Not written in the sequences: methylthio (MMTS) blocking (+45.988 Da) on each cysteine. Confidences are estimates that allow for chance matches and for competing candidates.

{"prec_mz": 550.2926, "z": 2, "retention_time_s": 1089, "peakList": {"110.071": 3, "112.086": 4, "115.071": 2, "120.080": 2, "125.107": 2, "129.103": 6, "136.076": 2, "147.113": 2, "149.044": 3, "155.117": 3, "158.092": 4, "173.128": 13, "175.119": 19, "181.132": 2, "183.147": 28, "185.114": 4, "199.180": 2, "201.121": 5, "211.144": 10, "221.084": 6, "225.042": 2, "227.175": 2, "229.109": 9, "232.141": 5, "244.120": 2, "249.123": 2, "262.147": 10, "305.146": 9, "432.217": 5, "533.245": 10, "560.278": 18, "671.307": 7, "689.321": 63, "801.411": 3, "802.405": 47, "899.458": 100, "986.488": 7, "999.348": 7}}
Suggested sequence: LSPLEQQER (confident, 99%)
Modifications: none; Elemental formula: C46H78N14O17; Monoisotopic mass: 1098.5669 Da
Fragment ions:
- 175.12: y(1)
- 432.22: y(3)
- 560.28: y(4)
- 689.32: y(5)
- 802.41: y(6)
- 899.46: y(7)
- 986.49: y(8)
- 201.12: b(2)
- 158.09: y(1)-NH3
- 671.31: y(5)-H2O
- 173.13: a(2)
- 183.15: internal PL-CO
- 211.14: internal PL
- 112.09: imm R-NH3

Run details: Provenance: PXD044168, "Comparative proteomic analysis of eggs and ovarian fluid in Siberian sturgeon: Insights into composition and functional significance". Species sampled: Acipenser baerii. Digestion: trypsin. The measurements were made on Orbitrap Exploris 480.